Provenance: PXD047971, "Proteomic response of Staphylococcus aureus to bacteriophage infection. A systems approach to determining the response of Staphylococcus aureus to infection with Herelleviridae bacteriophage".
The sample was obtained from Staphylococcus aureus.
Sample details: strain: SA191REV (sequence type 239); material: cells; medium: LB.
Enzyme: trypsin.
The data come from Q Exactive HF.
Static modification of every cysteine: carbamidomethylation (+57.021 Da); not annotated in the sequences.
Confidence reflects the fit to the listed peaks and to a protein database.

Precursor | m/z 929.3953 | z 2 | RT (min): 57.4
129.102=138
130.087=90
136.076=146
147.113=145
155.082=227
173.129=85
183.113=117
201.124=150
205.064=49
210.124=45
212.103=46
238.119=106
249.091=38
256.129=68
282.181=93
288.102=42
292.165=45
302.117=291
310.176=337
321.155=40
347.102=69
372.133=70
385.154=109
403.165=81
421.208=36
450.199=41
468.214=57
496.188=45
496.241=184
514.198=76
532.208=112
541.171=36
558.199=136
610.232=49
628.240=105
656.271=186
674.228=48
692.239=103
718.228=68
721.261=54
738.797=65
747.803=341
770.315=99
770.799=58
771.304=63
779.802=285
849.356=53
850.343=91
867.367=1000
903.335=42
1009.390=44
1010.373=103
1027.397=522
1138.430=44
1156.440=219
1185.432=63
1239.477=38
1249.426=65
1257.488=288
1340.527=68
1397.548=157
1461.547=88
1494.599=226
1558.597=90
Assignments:
* 129.102 = y1-H2O+
* 130.087 = y1-NH3+
* 136.076 = immonium Y
* 147.113 = y1+
* 155.082 = internal PG
* 173.129 = a2+
* 183.113 = b2-H2O+
* 201.124 = b2+
* 205.064 = internal GM(+15.99)
* 212.103 = internal PN
* 249.091 = internal M(+15.99)T
* 282.181 = b3-H2O+
* 292.165 = y2-H2O+
* 302.117 = internal PGM(+15.99)
* 310.176 = y2+
* 347.102 = internal CGE
* 372.133 = internal CPN
* 403.165 = internal PGM(+15.99)T
* 421.208 = y3-H2O+
* 496.241 = y4+
* 514.198 = y8++
* 532.208 = internal PGM(+15.99)TE
* 558.199 = internal PNCGE
* 656.271 = y5+
* 692.239 = internal PGM(+15.99)TEC
* 721.261 = internal PNCGEY
* 747.803 = y13-CH4SO++
* 770.315 = y6+
* 770.799 = y13-H2O++
* 771.304 = y13-H2O++ M+1
* 779.802 = y13++
* 849.356 = y7-H2O+
* 850.343 = y7-NH3+
* 867.367 = y7+
* 1009.390 = y8-H2O+
* 1010.373 = y8-NH3+
* 1027.397 = y8+
* 1138.430 = y9-H2O+
* 1156.440 = y9+
* 1239.477 = y10-H2O+
* 1257.488 = y10+
* 1340.527 = y11-CH4SO+
* 1397.548 = y12-CH4SO+
* 1461.547 = y12+
* 1494.599 = y13-CH4SO+
* 1558.597 = y13+
Likeliest peptide: ISVPGM(+15.99)TECPNCGEYK
ID confidence: 0.99
Modifications: oxidation on M6 | Monoisotopic mass: 1856.7743 Da | Mass error: +0.9 ppm | Intensity explained: 86% | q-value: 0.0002 | Organism: Staphylococcus aureus | Measured neutral mass: 1856.776 Da